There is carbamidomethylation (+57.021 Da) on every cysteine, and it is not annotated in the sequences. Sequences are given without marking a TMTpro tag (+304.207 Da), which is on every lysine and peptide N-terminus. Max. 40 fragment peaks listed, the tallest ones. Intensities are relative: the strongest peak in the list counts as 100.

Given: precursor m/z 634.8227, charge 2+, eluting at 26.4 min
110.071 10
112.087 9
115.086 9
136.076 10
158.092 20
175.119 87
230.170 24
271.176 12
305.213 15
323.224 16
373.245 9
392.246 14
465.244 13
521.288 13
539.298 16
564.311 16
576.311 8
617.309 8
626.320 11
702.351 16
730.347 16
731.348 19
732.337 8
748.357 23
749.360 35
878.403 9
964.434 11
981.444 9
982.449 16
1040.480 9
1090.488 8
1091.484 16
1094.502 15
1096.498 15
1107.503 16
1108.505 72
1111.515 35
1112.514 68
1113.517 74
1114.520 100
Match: SEN[+0.9840]GGSGSLR
Probability correct: 70%
Observed mass: 1267.631 Da
What each peak is:
110.071 10 none
112.087 9 Imm-R-NH3
115.086 9 none
136.076 10 none
158.092 20 y(1)-NH3
175.119 87 y(1)
230.170 24 none
271.176 12 y(2)-NH3
305.213 15 cleaved tag
323.224 16 none
373.245 9 none
392.246 14 b(1)
465.244 13 none
521.288 13 b(2)
539.298 16 none
564.311 16 none
576.311 8 y(6)
617.309 8 none
626.320 11 none
702.351 16 none
730.347 16 y(8)-H2O
731.348 19 none
732.337 8 none
748.357 23 y(8)
749.360 35 none
878.403 9 none
964.434 11 none
981.444 9 b(8)
982.449 16 none
1040.480 9 none
1090.488 8 none
1091.484 16 none
1094.502 15 none
1096.498 15 none
1107.503 16 none
1108.505 72 none
1111.515 35 none
1112.514 68 none
1113.517 74 none
1114.520 100 none

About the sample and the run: The sample comes from Homo sapiens. The peptides result from digestion with trypsin. Instrument: Orbitrap Exploris 480 (fragmentation by HCD).